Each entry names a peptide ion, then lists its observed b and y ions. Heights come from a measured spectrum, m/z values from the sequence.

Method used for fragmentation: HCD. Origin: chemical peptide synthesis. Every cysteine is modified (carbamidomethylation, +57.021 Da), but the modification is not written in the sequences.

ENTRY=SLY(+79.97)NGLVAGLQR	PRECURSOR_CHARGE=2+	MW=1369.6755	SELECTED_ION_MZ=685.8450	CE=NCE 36
m/z (Th) & Abundance & Ion \\
175.119 & 21 & y1 \\
201.123 & 34 & b2 \\
303.178 & 12 & y2 \\
416.262 & 6 & y3 \\
444.153 & 25 & b3 \\
473.283 & 48 & y4 \\
544.320 & 100 & y5 \\
558.196 & 3 & b4 \\
615.217 & 12 & b5 \\
643.389 & 87 & y6 \\
728.302 & 2 & b6 \\
756.473 & 27 & y7 \\
813.494 & 60 & y8 \\
927.537 & 56 & y9 \\
1170.567 & 40 & y10 \\

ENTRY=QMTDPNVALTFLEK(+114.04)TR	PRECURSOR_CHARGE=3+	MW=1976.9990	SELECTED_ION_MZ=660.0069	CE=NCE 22
m/z (Th) & Abundance & Ion \\
175.119 & 9 & y1 \\
260.106 & 13 & b2 \\
276.167 & 14 & y2 \\
324.177 & 4 & y4^2+ \\
380.719 & 6 & y5^2+ \\
454.253 & 15 & y6^2+ \\
476.181 & 3 & b4 \\
504.777 & 16 & y7^2+ \\
518.305 & 19 & y3 \\
561.319 & 11 & y8^2+ \\
596.838 & 13 & y9^2+ \\
646.372 & 8 & y10^2+ \\
647.347 & 52 & y4 \\
687.277 & 13 & b6 \\
703.394 & 4 & y11^2+ \\
751.920 & 100 & y12^2+ \\
760.431 & 48 & y5 \\
786.345 & 8 & b7 \\
809.433 & 20 & y13^2+ \\
857.382 & 19 & b8 \\
859.957 & 32 & y14^2+ \\
907.500 & 41 & y6 \\
925.477 & 3 & y15^2+ \\
970.466 & 8 & b9 \\
1008.547 & 39 & y7 \\
1121.631 & 16 & y8 \\
1192.668 & 8 & y9 \\

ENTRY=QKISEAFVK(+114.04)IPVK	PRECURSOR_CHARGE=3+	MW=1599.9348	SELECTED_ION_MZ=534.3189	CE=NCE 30
m/z (Th) & Abundance & Ion \\
147.113 & 21 & y1 \\
246.181 & 6 & y2 \\
329.182 & 3 & b6^2+ \\
343.234 & 77 & y3 \\
349.732 & 7 & y5^2+ \\
370.245 & 4 & b3 \\
399.266 & 23 & y6^2+ \\
402.716 & 2 & b7^2+ \\
456.318 & 36 & y4 \\
472.800 & 14 & y7^2+ \\
586.320 & 4 & b5 \\
629.861 & 3 & b10^2+ \\
657.357 & 23 & b6 \\
698.456 & 100 & y5 \\
797.524 & 60 & y6 \\
804.425 & 20 & b7 \\
903.493 & 8 & b8 \\
944.593 & 18 & y7 \\
1015.630 & 3 & y8 \\

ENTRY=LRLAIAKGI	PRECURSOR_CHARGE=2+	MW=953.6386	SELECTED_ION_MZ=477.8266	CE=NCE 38
m/z (Th) & Abundance & Ion \\
132.102 & 17 & y1 \\
189.123 & 23 & y2 \\
227.660 & 2 & b4^2+ \\
270.192 & 6 & b2 \\
317.218 & 20 & y3 \\
383.277 & 2 & b3 \\
383.769 & 2 & b7^2+ \\
388.255 & 4 & y4 \\
412.279 & 44 & b8^2+ \\
421.285 & 14 & y8^2+ \\
454.314 & 26 & b4 \\
567.398 & 57 & b5 \\
638.435 & 100 & b6 \\
766.530 & 43 & b7 \\
823.551 & 6 & b8 \\
841.562 & 6 & y8 \\

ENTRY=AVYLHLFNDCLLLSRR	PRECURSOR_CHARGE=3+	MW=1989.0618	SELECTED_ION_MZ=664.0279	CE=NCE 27
m/z (Th) & Abundance & Ion \\
171.113 & 13 & b2 \\
175.119 & 7 & y1 \\
334.176 & 31 & b3 \\
418.252 & 1 & y3 \\
447.260 & 6 & b4 \\
459.271 & 16 & y7^2+ \\
516.785 & 1 & y8^2+ \\
531.336 & 2 & y4 \\
573.806 & 2 & y9^2+ \\
584.319 & 9 & b5 \\
647.340 & 41 & y10^2+ \\
697.403 & 7 & b6 \\
703.882 & 63 & y11^2+ \\
772.412 & 100 & y12^2+ \\
828.954 & 35 & y13^2+ \\
844.472 & 1 & b7 \\
910.485 & 46 & y14^2+ \\
917.535 & 4 & y7 \\
1073.542 & 4 & b9 \\

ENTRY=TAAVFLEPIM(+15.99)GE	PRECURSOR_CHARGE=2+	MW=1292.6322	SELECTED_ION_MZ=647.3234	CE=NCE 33
m/z (Th) & Abundance & Ion \\
148.060 & 23 & y1 \\
173.092 & 43 & b2 \\
205.082 & 28 & y2 \\
244.129 & 78 & b3 \\
343.198 & 23 & b4 \\
352.117 & 67 & y3 \\
465.201 & 9 & y4 \\
490.266 & 11 & b5 \\
562.254 & 100 & y5 \\
603.350 & 7 & b6 \\
691.297 & 8 & y6 \\
732.393 & 9 & b7 \\
804.381 & 3 & y7 \\
829.445 & 2 & b8 \\
942.529 & 3 & b9 \\
951.449 & 3 & y8 \\

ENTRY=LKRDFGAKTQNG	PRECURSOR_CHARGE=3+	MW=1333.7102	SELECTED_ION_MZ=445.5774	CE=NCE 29
m/z (Th) & Abundance & Ion \\
190.082 & 19 & y2 \\
257.161 & 43 & b4^2+ \\
330.695 & 12 & b5^2+ \\
394.724 & 24 & b7^2+ \\
458.772 & 10 & b8^2+ \\
509.296 & 22 & b9^2+ \\
513.314 & 19 & b4 \\
547.283 & 35 & y5 \\
573.325 & 100 & b10^2+ \\
611.320 & 33 & y11^2+ \\
618.321 & 9 & y6 \\
675.342 & 14 & y7 \\
717.404 & 8 & b6 \\
788.441 & 14 & b7 \\
916.536 & 9 & b8 \\

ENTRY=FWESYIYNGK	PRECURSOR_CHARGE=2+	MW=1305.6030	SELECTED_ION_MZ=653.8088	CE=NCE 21
m/z (Th) & Abundance & Ion \\
204.134 & 4 & y2 \\
318.177 & 8 & y3 \\
334.155 & 68 & b2 \\
463.198 & 16 & b3 \\
481.241 & 16 & y4 \\
550.230 & 5 & b4 \\
580.275 & 13 & y9^2+ \\
594.325 & 16 & y5 \\
713.293 & 4 & b5 \\
757.388 & 13 & y6 \\
826.377 & 5 & b6 \\
844.420 & 43 & y7 \\
973.463 & 100 & y8 \\
1159.542 & 7 & y9 \\
1160.505 & 2 & b9 \\

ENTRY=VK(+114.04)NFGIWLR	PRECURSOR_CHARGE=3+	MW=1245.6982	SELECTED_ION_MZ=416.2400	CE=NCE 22
m/z (Th) & Abundance & Ion \\
175.119 & 5 & y1 \\
237.645 & 14 & y3^2+ \\
288.203 & 15 & y2 \\
294.187 & 4 & y4^2+ \\
302.166 & 2 & b4^2+ \\
330.677 & 8 & b5^2+ \\
342.214 & 2 & b2 \\
396.232 & 1 & y6^2+ \\
456.257 & 4 & b3 \\
474.282 & 100 & y3 \\
480.259 & 1 & b7^2+ \\
574.322 & 1 & y8^2+ \\
587.366 & 18 & y4 \\
603.325 & 3 & b4 \\
644.388 & 11 & y5 \\
660.346 & 49 & b5 \\
773.430 & 11 & b6 \\